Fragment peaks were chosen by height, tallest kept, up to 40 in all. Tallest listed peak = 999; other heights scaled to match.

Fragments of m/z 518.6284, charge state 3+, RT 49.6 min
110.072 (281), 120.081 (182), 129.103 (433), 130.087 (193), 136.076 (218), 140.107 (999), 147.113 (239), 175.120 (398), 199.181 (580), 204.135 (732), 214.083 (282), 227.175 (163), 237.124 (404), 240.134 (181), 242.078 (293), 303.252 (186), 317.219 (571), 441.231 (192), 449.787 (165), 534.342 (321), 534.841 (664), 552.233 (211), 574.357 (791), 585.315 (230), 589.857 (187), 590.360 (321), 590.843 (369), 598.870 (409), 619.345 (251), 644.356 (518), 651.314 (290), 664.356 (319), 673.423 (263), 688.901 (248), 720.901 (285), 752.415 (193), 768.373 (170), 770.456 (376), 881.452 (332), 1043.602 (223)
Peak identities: 147.113 (y1 +K), 204.135 (y2 +G), 317.219 (y3 +I), 574.357 (y6 +GSI), 673.423 (y7 +V), 1043.602 (y10 +GK[Propionyl]E), 590.843 (y11++ +H), 664.356 (y12++ +M[Oxidation]), 720.901 (y13++ +L), 227.175 (b2 +LL), 752.415 (b6), 881.452 (b7 +E), 441.231 (b7++), 129.103 (y1-H2O), 130.087 (y1-NH3), 688.901 (y13-CH4SO++), 199.181 (a2), 110.072 (imm. H)
Putative IDs:
#1 LLM[Oxidation]HGK[Propionyl]EVGSIIGK [85%]
Modified residues: oxidation on M3 and propionylation on K6
Molecular formula: C69H120N18O20S
Calculated mass: 1552.8647 Da
Precursor error: -0.9 ppm
Bond coverage: 10 of 13

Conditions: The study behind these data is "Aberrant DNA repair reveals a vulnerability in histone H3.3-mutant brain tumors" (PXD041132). The sample material stems from Homo sapiens. Sample conditions: strain: U2OS; material: cells (histone gel bands from total extract). Protein cleavage by trypsin. Spectra were acquired by HCD fragmentation; the instrument was Q Exactive HF.